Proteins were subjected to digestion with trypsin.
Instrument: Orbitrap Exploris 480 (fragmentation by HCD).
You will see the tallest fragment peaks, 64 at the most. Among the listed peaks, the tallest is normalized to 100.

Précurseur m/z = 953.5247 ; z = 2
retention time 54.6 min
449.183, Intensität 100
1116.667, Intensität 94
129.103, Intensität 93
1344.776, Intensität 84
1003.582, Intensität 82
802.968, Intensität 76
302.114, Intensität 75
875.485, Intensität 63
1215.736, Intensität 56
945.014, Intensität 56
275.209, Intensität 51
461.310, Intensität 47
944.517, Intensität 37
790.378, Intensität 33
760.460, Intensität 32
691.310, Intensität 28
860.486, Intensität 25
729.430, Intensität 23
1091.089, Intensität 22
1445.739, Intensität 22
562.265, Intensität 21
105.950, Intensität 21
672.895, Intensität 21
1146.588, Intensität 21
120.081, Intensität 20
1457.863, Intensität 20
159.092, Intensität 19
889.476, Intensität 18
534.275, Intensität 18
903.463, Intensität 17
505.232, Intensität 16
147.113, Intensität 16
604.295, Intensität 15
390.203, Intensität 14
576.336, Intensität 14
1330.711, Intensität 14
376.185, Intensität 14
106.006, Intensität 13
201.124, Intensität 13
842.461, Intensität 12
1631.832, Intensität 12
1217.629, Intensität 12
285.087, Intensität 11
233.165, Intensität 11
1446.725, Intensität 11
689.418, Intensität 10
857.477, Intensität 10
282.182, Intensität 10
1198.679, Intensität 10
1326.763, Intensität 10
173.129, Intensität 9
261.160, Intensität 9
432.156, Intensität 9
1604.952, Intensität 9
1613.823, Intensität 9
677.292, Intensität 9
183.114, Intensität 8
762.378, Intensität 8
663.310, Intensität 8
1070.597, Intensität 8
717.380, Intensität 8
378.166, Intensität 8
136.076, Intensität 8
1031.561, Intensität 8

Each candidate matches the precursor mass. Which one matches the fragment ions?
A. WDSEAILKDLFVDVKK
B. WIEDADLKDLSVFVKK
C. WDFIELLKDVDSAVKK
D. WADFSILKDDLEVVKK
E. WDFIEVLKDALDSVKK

Best fit: E

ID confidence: 0.99
Peak assignments: 120.081 -> imm F; 129.103 -> y1-H2O+; 147.113 -> y1+; 159.092 -> imm W; 233.165 -> internal FI-CO; 261.160 -> internal FI; 275.209 -> y2+; 302.114 -> b2+; 376.185 -> internal DFI; 390.203 -> internal FIE; 449.183 -> b3+; 461.310 -> y4+; 505.232 -> internal DFIE; 534.275 -> a4+; 562.265 -> b4+; 576.336 -> y5+; 672.895 -> y12++; 689.418 -> y6+; 691.310 -> b5+; 729.430 -> y13++; 760.460 -> y7+; 790.378 -> b6+; 802.968 -> y14++; 857.477 -> y8-H2O+; 860.486 -> y15++; 875.485 -> y8+; 903.463 -> b7+; 944.517 -> precursor-H2O++; 945.014 -> precursor-NH3++; 1003.582 -> y9+; 1031.561 -> b8+; 1116.667 -> y10+; 1146.588 -> b9+; 1215.736 -> y11+; 1217.629 -> b10+; 1326.763 -> y12-H2O+; 1330.711 -> b11+; 1344.776 -> y12+; 1445.739 -> b12+; 1457.863 -> y13+; 1613.823 -> b14-H2O+; 1631.832 -> b14+